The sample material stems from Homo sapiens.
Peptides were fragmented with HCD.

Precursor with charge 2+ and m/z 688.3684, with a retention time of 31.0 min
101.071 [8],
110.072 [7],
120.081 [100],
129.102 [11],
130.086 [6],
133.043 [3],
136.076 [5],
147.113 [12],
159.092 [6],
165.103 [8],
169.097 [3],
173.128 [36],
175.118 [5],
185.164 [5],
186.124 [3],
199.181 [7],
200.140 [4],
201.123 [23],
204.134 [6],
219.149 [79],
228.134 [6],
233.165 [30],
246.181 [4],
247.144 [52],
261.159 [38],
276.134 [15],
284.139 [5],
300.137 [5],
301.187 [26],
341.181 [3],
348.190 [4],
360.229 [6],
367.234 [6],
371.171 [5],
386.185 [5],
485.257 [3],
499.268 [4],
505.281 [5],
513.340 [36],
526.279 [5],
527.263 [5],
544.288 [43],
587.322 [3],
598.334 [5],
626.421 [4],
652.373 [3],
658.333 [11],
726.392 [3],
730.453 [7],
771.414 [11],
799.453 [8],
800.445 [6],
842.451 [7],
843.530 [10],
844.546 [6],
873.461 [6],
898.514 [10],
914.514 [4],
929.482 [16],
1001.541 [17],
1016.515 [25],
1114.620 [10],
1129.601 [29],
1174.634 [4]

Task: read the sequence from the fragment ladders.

The precursor sits at m/z 688.3684 with charge 2+, so the neutral mass is 1374.722 Da.

From the C-terminus, the y series, with water plus one proton (19.018) as its origin:
y1 147.113: +128.095 = K
y2 261.159: +114.046 = N
y4 544.288: +283.129 = a gap that could be P + W
y5 658.333: +114.045 = N
y6 771.414: +113.081 = L/I
y7 842.451: +71.037 = A
y8 929.482: +87.031 = S
y9 1016.515: +87.033 = S
y10 1129.601: +113.086 = L/I
Gap from the last y ion to MH+: 246.13 = a gap that could be F + V

b series (read from the N-terminus; start 1.007, a proton):
b2 247.144: +246.137 = a gap that could be F + V
b3 360.229: +113.085 = L/I

The steps fix (246.137 Da)LSSALN(283.129 Da)NK, where a mass stands for residues that they leave open. Read L as L or I.

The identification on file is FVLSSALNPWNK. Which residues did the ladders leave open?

The gap of 246.137 is FV, calculated 246.137.
The gap of 283.129 is PW, calculated 283.132.
Total: 1374.730 Da calculated, 1374.722 Da from the precursor.

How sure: highly likely
Matched peaks:
imm. F: 120.08
a2: 219.15
b2: 247.14
y4: 544.29
y2: 261.16
int(LS-CO): 173.13
y10: 1129.60
y9: 1016.52
int(LS): 201.12
y8: 929.48
y1: 147.11
y1-H2O: 129.10
y5: 658.33
y6: 771.41
y7: 842.45
y1-NH3: 130.09
imm. W: 159.09
int(LN): 228.13
b3: 360.23
y4-NH3: 527.26
int(PW): 284.14
y4-H2O: 526.28
int(LN-CO): 200.14
b6-H2O: 587.32